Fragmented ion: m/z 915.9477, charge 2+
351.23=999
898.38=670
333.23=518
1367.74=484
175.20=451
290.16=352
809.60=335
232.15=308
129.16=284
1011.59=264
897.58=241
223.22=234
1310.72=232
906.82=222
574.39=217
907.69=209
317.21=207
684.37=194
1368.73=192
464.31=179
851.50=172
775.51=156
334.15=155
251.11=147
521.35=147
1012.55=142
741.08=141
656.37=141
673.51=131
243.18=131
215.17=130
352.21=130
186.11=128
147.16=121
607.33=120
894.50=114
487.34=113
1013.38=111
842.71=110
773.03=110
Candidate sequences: {"NVHIGPSDHVAWLDDR": 0.99}
PTMs: none; Precursor error: -0.0 ppm; Share of listed intensity explained: 57%; Bonds covered: 9 of 15; Taxon: Mycolicibacterium smegmatis; Order not shown by the fragments: N1-V2, S7-D8, H9-V10, A11-D14
Peak assignments: 175.20 = y1; 186.11 = a2; 290.16 = y2; 333.23 = b3-H2O; 351.23 = b3; 352.21 = b3 iso1; 464.31 = b4; 521.35 = b5; 607.33 = y10(2+); 684.37 = y12(2+); 741.08 = y13(2+); 775.51 = y6; 809.60 = y14(2+); 906.82 = precursor-H2O(2+); 1011.59 = y8; 1012.55 = y8 iso1; 1310.72 = y11; 1367.74 = y12; 1368.73 = y12 iso1

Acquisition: Organism(s): Mycolicibacterium smegmatis. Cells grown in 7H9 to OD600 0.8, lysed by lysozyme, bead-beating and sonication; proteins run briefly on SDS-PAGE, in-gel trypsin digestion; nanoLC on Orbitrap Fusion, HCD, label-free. Experimental condition: material: whole cells; medium: Middlebrook 7H9; time: mid-exponential phase (OD600 0.8); genotype: wild type. Cleaved with trypsin. Acquisition instrument: Orbitrap Fusion. Fragment m/z values are accurate only to about 0.5.